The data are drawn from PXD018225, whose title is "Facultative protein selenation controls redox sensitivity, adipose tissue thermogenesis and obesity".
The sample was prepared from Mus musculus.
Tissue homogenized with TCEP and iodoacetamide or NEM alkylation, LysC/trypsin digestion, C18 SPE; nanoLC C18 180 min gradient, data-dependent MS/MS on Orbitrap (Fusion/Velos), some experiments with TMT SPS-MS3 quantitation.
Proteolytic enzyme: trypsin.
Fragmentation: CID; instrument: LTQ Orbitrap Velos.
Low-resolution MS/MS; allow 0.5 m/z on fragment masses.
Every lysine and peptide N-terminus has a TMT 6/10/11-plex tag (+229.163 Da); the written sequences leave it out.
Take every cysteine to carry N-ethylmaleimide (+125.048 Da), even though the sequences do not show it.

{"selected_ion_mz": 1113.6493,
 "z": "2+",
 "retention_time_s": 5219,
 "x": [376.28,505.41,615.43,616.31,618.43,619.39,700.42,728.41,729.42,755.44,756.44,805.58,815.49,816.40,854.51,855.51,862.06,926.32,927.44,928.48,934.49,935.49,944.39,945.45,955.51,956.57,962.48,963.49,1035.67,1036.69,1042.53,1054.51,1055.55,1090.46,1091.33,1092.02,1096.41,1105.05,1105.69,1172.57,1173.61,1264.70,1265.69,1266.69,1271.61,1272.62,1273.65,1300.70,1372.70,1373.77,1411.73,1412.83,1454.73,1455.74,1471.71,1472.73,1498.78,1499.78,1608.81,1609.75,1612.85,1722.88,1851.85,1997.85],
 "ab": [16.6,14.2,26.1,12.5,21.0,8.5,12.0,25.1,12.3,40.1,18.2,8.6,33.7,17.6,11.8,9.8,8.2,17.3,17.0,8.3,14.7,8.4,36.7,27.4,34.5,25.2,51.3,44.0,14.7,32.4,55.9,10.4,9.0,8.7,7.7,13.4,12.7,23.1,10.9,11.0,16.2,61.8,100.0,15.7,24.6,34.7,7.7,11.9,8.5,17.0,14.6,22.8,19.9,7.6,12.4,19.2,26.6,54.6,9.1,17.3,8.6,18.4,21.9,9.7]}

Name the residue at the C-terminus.
The residue is lysine (K).

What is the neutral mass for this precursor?
Neutral mass: 2225.284 Da; formula: (m/z − 1.00728) × 2.

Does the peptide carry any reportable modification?
No modifications to list.

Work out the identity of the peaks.
1264.70: y(9) | 1042.53: b(8)-NH3 | 962.48: b(7) | 755.44: y(4) | 944.39: b(7)-H2O | 955.51: y(6) | 815.49: b(6) | 1036.69: y(7)-H2O | 1498.78: y(11) | 615.43: b(4) | 956.57: y(6) M+1 | 728.41: b(5) | 1271.61: b(10) | 618.43: y(3) | 1454.73: b(12)-NH3 | 756.44: y(4) M+1 | 816.40: b(6) M+1 | 376.28: y(1) | 934.49: a(7) | 1411.73: y(10) | 505.41: y(2) | 616.31: b(4) M+1 | 1471.71: b(12) | 729.42: b(5) M+1 | 700.42: a(5) | 854.51: y(5) | 1172.57: b(9) | 1054.51: y(7) | 1608.81: b(13) | 1372.70: b(11) | 619.39: y(3) M+1 | 1455.74: b(12)-NH3 M+1

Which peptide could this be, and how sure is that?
{"PSSNISFPLVTVHLEK": 0.99}

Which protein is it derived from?
Leucine-rich PPR motif-containing protein, mitochondrial (Lrpprc, Q6PB66), residues 819 to 834.

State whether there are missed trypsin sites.
No site was missed.